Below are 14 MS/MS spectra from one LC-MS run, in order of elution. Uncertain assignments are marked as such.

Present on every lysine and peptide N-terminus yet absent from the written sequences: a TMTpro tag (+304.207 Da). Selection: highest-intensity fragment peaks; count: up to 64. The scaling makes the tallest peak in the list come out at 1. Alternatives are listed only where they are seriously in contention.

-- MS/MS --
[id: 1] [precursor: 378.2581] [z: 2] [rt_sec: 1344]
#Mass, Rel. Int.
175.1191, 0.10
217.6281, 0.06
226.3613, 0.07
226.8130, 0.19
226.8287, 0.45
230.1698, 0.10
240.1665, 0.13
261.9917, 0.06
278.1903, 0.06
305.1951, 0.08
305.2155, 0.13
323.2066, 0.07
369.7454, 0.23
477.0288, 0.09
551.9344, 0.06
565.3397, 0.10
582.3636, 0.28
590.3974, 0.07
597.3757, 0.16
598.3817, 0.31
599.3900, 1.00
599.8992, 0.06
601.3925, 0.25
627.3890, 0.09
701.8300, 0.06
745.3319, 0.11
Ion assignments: no ion series assigned
Candidate sequences: none found

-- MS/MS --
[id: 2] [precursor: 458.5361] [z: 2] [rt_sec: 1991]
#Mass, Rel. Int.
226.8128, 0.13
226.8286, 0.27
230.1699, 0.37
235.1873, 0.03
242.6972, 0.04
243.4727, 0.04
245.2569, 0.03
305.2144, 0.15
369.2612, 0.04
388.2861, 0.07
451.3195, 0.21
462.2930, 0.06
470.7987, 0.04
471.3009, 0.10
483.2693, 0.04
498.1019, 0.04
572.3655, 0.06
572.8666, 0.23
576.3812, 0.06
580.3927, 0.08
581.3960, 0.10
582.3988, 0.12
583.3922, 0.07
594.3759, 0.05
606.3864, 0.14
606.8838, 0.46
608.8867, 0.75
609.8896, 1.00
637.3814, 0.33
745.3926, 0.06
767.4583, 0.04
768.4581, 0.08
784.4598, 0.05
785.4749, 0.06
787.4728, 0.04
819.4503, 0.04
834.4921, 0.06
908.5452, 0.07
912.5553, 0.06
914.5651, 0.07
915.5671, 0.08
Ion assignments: no ion series assigned
Candidate sequences: unassigned

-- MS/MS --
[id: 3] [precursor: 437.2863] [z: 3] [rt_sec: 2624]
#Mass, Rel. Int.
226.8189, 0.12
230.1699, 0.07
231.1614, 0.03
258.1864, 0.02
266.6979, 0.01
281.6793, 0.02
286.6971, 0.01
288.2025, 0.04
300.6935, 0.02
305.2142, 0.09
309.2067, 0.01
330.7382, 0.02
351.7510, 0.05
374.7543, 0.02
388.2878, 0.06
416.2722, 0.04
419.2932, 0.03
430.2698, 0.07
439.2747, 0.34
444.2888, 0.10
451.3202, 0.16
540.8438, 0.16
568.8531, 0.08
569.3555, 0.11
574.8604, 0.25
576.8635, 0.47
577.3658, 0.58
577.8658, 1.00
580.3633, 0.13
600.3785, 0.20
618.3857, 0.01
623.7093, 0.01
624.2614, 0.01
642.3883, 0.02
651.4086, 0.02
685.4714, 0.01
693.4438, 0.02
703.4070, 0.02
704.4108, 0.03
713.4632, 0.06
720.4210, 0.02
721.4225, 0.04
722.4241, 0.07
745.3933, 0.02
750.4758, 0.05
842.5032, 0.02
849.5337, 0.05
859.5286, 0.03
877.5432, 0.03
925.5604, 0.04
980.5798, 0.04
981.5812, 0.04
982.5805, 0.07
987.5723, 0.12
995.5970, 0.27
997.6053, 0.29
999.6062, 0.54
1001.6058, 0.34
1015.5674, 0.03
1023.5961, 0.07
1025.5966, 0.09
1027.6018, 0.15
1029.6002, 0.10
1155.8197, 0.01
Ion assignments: no ion series assigned
Candidate sequences: no peptide assigned

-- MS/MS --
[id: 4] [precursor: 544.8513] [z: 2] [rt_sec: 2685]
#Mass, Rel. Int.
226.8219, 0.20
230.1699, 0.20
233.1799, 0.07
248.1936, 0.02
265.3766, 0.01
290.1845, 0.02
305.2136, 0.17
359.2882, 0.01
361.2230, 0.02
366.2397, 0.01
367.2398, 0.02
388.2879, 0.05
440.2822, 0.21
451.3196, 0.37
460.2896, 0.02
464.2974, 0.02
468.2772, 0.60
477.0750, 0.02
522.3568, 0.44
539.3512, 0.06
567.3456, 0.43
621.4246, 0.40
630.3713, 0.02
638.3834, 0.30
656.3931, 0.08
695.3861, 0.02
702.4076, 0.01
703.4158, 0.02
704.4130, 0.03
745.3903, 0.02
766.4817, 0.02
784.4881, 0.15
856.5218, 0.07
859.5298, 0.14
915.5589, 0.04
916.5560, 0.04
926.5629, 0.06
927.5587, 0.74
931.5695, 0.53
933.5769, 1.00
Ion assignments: no ion series assigned
Candidate sequences: no reliable match

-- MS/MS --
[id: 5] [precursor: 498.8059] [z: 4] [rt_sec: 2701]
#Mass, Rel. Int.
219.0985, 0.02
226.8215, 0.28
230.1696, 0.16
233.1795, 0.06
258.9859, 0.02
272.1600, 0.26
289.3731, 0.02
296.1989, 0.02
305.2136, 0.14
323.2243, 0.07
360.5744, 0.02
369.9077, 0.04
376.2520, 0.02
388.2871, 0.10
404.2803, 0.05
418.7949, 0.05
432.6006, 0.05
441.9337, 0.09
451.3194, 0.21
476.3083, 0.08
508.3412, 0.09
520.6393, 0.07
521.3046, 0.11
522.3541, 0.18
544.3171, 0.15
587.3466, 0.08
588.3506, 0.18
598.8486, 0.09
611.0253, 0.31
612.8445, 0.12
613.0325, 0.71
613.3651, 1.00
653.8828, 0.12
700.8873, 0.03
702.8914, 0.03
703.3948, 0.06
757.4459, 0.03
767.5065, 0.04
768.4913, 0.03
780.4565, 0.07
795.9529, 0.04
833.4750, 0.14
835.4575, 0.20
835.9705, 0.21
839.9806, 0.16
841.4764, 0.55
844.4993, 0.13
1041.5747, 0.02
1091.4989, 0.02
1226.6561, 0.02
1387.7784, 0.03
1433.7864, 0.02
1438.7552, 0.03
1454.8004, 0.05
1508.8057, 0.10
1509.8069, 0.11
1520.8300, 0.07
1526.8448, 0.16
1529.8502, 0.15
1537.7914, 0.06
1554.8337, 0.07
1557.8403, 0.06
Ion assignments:
mz,ion
451.3194,y1 +K
522.3541,y2 +A
521.3046,y6++
404.2803,b1 +V
418.7949,b2++ +K
476.3083,b3++ +D
369.9077,b4+++ +R
441.9337,b6+++ +SE
780.4565,y4-H2O
653.8828,b6-NH3++
305.2136,cleaved tag
Candidate sequences:
1. VKDRSEFAK - probable, 90%
Error: -2.0 ppm
From protein: Tail-specific protease (prc, Q6MP94)
Order not fixed by the main ion series: S5-E6

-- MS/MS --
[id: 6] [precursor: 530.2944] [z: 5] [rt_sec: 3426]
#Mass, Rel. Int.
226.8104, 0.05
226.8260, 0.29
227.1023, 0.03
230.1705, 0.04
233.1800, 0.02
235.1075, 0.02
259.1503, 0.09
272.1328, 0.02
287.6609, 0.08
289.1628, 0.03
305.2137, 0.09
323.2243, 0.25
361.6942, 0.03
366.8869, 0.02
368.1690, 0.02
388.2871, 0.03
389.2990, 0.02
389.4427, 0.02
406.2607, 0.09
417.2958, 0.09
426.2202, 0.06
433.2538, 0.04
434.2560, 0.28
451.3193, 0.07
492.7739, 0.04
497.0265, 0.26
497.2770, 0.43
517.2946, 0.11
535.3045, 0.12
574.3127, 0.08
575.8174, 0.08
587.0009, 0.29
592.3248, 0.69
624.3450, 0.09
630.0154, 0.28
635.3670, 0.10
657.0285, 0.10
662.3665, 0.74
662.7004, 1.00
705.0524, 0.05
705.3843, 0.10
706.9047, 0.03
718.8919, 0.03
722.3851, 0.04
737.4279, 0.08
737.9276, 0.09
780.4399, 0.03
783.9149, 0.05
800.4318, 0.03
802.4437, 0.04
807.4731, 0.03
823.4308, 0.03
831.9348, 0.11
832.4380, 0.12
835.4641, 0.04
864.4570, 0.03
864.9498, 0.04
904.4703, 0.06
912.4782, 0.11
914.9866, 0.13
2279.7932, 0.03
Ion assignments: no ion series assigned
Candidate sequences: unidentified

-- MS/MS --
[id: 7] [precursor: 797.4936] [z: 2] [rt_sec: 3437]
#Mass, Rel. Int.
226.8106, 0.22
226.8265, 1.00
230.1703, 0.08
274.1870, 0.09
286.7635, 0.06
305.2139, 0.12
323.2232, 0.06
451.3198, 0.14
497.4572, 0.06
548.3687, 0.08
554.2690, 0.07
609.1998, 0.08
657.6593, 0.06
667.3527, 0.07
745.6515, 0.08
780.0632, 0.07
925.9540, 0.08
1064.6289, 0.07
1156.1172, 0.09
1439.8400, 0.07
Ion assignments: no ion series assigned
Candidate sequences: no peptide assigned

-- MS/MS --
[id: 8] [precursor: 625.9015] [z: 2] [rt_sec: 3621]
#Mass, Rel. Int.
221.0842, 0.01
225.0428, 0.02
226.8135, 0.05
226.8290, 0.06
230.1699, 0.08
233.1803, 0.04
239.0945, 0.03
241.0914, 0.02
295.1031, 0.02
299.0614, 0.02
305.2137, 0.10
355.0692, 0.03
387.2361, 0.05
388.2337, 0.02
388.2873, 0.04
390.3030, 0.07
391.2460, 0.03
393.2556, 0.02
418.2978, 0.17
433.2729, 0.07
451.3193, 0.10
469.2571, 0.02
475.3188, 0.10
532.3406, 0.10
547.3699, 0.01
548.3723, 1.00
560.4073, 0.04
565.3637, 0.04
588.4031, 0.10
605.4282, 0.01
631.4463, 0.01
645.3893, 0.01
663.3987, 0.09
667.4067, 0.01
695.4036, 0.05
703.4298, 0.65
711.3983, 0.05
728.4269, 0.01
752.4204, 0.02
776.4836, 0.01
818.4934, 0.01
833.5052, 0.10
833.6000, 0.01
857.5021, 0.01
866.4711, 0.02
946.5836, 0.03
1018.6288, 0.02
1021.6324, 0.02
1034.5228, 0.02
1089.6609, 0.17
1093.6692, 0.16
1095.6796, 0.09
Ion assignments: no ion series assigned
Candidate sequences: none found

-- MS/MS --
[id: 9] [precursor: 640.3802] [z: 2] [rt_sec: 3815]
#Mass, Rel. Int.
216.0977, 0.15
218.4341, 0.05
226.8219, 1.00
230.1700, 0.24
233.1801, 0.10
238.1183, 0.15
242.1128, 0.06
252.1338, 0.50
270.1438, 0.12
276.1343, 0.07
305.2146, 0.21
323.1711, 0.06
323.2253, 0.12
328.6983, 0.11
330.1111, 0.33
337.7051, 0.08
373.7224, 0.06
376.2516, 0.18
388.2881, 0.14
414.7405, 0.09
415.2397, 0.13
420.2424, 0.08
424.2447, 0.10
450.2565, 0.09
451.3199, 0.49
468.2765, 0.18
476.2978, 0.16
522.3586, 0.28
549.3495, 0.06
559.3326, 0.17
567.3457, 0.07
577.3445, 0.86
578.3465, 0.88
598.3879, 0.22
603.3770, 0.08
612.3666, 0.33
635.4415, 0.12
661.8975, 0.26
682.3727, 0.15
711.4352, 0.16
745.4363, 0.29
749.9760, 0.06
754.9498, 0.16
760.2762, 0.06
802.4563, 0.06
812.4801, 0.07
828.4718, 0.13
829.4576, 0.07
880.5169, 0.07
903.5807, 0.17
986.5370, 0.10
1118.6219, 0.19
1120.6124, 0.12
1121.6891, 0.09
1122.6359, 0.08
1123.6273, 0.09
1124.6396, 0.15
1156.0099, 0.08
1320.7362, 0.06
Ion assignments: no ion series assigned
Candidate sequences: no confident match

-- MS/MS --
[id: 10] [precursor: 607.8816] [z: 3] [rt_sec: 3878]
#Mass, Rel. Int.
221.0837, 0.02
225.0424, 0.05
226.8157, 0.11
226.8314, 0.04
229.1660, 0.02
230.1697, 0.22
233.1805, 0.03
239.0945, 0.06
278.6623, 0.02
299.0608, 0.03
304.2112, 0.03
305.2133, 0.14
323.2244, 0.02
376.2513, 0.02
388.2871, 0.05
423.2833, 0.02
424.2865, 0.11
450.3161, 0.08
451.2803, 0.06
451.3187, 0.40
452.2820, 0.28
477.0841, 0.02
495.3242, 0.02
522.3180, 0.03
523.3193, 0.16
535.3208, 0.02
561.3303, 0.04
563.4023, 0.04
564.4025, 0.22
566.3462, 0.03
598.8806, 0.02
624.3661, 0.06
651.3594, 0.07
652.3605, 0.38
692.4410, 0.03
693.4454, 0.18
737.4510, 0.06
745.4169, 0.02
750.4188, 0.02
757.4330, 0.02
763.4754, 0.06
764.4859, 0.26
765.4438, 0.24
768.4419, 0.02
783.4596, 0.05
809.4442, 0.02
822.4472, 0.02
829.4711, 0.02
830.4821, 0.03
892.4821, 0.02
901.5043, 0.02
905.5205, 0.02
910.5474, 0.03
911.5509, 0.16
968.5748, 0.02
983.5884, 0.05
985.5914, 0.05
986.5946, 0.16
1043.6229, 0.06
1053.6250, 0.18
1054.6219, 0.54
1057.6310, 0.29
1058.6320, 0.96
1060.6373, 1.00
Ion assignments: no ion series assigned
Candidate sequences: no confident match

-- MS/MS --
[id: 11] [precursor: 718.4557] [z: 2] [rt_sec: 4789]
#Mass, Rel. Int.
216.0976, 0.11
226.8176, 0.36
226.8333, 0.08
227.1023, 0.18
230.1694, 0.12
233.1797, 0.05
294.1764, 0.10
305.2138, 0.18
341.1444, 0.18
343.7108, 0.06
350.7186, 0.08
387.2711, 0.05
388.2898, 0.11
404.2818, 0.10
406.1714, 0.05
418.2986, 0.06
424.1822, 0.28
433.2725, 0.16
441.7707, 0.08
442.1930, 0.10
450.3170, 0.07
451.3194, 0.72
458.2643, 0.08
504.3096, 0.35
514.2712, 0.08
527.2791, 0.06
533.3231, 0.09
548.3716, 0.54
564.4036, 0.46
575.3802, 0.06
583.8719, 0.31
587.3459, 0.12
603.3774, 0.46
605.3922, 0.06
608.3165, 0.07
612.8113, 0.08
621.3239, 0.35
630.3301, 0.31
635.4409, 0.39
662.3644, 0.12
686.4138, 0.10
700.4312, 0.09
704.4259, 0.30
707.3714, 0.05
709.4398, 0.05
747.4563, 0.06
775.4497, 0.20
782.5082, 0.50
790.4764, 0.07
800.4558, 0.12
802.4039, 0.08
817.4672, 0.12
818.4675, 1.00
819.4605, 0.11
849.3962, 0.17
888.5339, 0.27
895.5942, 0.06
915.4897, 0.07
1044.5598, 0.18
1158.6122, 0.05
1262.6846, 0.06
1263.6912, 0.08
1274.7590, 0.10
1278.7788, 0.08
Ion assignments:
mz,ion
451.3194,y1 +K
548.3716,y2 +P
418.2986,b1 +L
533.3231,b2 +D
662.3644,b3 +E
775.4497,b4 +L
888.5339,b5 +L
747.4563,a4
305.2138,cleaved tag
Candidate sequences:
1. LDELLPK - possible, 40%
2. LDELIPK - possible, 40%
3. another sequence or form - unlikely, 20%
I/L variants: identical fragment masses.
Probably co-isolated: VTGATKPATMETGLTVGVPLHINEGDVLR, charge 5, m/z 717.81; its peaks: y3 387.2711, y7 802.4039, y8 915.4897, y11 1262.6846

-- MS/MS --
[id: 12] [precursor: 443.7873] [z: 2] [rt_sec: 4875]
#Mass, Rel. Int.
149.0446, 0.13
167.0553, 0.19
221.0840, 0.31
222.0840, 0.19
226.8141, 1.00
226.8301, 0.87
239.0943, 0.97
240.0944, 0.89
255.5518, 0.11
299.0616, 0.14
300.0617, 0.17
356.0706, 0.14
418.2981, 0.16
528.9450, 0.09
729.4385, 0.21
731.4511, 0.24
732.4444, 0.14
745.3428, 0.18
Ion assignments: no ion series assigned
Candidate sequences: no confident match

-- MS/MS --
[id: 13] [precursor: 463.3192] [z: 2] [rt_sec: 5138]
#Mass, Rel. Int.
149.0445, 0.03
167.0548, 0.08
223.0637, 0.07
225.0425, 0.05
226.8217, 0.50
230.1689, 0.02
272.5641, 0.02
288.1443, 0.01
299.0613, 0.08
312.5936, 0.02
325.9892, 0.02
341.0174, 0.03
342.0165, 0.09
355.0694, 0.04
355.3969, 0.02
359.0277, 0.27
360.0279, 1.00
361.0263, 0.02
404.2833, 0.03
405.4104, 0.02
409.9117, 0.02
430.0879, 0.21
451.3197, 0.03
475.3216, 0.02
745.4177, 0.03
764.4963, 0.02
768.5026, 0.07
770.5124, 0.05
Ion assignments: no ion series assigned
Candidate sequences: no peptide assigned

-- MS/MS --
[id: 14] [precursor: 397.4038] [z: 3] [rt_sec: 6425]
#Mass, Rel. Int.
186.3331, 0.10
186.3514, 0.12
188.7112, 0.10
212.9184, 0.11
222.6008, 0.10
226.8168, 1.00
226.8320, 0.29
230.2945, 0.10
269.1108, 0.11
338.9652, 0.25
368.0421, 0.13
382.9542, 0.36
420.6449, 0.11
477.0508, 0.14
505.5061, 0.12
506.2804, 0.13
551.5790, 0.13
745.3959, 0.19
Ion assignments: no ion series assigned
Candidate sequences: unassigned

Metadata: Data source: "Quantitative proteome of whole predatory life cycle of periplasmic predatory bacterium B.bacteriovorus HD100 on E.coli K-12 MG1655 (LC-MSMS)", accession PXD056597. The specimen is from Bdellovibrio bacteriovorus HD100. Sample details: strain: HD100 and K-12 MG1655; material: cell pellet; genotype: wild type; medium: Ca/HEPES buffer. The peptides result from digestion with trypsin. Mass spectrometer: Orbitrap Fusion Lumos.